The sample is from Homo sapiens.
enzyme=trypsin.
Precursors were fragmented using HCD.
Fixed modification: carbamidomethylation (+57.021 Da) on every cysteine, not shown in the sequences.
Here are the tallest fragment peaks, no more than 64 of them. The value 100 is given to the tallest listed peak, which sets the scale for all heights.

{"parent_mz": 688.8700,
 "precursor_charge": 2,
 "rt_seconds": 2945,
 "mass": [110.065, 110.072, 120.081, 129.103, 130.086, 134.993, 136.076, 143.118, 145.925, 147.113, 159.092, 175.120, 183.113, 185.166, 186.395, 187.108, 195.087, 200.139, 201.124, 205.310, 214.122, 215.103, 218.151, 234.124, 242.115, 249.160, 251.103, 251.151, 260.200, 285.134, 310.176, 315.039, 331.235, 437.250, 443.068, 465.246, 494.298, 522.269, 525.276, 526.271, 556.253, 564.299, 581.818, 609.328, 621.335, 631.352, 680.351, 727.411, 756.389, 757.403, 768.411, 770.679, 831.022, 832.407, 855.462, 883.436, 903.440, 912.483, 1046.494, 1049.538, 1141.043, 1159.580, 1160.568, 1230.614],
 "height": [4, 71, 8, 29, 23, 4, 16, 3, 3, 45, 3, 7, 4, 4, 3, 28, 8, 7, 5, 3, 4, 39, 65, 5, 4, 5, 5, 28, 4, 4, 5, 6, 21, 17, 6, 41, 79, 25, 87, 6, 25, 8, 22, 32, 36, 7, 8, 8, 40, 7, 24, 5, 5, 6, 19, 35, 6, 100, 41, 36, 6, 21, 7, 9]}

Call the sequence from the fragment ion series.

The precursor is at m/z 688.8700, its charge is 2+, and its neutral mass is 1375.725 Da.

y ladder, starting at 19.018 for water plus a proton, read from the C-terminus:
y1 147.113: +128.095 = K
y2 218.151: +71.038 = A
y3 331.235: +113.084 = L/I
y4 494.298: +163.063 = Y
y5 609.328: +115.030 = perhaps D
y6 756.389: +147.061 = F
y7 855.462: +99.073 = V
y8 912.483: +57.021 = G
y9 1049.538: +137.055 = H
Last y ion to whole peptide (MH+): 327.19 = a gap (residues unknown)

b series, N-terminal end first, starting from the mass of a proton (1.007):
b2 215.103: +214.096 = a gap that may be D + V (this step gives no order)
b4 465.246: +250.143 = a gap that may be H + L/I (this step gives no order)
b5 522.269: +57.023 = G
b6 621.335: +99.066 = V
b7 768.411: +147.076 = F
b8 883.436: +115.025 = perhaps D
b9 1046.494: +163.058 = Y
b10 1159.580: +113.086 = L/I
b11 1230.614: +71.034 = A
How far from the last b ion to MH+ minus water? 128.11 = K

Joining the ladders at b 215.103 and y 1049.538: 113.10 = L/I

Sequence with mass gaps: (214.096 Da)LHGVF(115.025 Da)YLAK. I and L are not distinguished.

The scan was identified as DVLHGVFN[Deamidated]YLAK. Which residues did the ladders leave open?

Gap 214.096 -> DV (214.095)
Gap 115.025 -> N[Deamidated] (115.027)
Whole peptide: calculated 1375.714 Da, measured 1375.725.

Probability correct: 0.99
Annotated peaks:
147.11 → y1
218.15 → y2
331.24 → y3
494.30 → y4
609.33 → y5
756.39 → y6
855.46 → y7
912.48 → y8
1049.54 → y9
525.28 → y9^2
581.82 → y10^2
631.35 → y11^2
215.10 → b2
465.25 → b4
522.27 → b5
621.34 → b6
768.41 → b7
883.44 → b8
1046.49 → b9
1159.58 → b10
1230.61 → b11
129.10 → y1-H2O
130.09 → y1-NH3
200.14 → y2-H2O
201.12 → y2-NH3
310.18 → b3-H2O
187.11 → a2
437.25 → a4
680.35 → p-NH3^2
195.09 → internal HG
251.15 → internal LH
110.07 → imm. H
120.08 → imm. F
136.08 → imm. Y